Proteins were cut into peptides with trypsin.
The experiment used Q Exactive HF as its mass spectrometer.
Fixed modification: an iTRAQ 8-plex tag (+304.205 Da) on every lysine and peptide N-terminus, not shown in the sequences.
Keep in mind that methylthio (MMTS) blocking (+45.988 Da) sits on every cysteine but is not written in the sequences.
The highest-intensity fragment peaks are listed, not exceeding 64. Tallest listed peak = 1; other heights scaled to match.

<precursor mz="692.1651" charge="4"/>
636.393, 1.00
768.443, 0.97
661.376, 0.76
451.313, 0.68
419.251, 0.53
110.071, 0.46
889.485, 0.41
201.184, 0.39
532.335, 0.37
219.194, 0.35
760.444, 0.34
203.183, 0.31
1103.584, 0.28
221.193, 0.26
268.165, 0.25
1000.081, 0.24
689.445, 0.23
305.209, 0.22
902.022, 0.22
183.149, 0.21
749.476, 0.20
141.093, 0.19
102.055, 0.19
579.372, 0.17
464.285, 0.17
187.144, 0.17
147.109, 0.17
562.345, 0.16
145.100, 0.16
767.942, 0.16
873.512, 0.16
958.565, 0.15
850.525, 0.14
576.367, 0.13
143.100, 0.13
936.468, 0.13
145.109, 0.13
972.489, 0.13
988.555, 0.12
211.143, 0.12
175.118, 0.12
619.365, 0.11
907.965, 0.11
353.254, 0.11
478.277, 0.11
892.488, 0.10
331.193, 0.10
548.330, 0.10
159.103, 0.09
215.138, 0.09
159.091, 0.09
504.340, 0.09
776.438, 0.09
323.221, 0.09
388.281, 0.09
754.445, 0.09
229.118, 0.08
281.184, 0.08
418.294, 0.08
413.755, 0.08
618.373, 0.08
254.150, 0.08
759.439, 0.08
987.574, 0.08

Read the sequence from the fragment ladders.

For the precursor at m/z 692.1651 in charge state 4+, the neutral mass is 2764.631 Da.

y series, read from the C-terminus, beginning at water plus a proton (19.018):
y1 451.313: +432.295 = K(+304.21)
y2 579.372: +128.059 = Q
y3 636.393: +57.021 = G
y4 749.476: +113.083 = L/I
y5 850.525: +101.049 = T
Between the last y ion and the whole peptide (MH+): 1915.11 = residues not identified by this step

With a proton (1.007) as the starting point, the b ladder from the N-terminus reads:
b1 419.251: +418.244 = N with the terminal +304.21
b2 532.335: +113.084 = L/I
b3 661.376: +129.041 = E
b4 760.444: +99.068 = V
b5 889.485: +129.041 = E
b6 988.555: +99.070 = V
b7 1103.584: +115.029 = D

Between the cleavages of b 1103.584 and y 850.525, by the precursor mass: 812.54 = residues not identified by this step

Sequence with mass gaps: NLEVEVD(812.54 Da)TLGQK. L = Leu or Ile.

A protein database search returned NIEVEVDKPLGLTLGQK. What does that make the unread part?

The gap of 812.54 is K[iTRAQ8plex]PLGL, calculated 812.543.
Peptide mass: 2764.647 Da (calculated).

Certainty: 99%
Explained peaks:
imm E	102.055
int. PL-CO	183.149
int. LT-CO	187.144
int. PL	211.143
int. LT	215.138
int. EV	229.118
int. PLG	268.165
intact tag	305.209
b(1)	419.251
y(1)	451.313
a(2)	504.340
b(2)	532.335
int. DK	548.330
y(2)-NH3	562.345
y(2)	579.372
y(3)-NH3	619.365
y(3)	636.393
b(3)	661.376
y(4)	749.476
b(8)-H2O^2	759.439
b(4)	760.444
b(8)^2	768.443
int. EVDK	776.438
y(5)	850.525
b(10)^2	873.512
b(5)	889.485
b(11)^2	902.022
b(12)^2	958.565
b(6)	988.555
b(13)-H2O^2	1000.081
b(7)	1103.584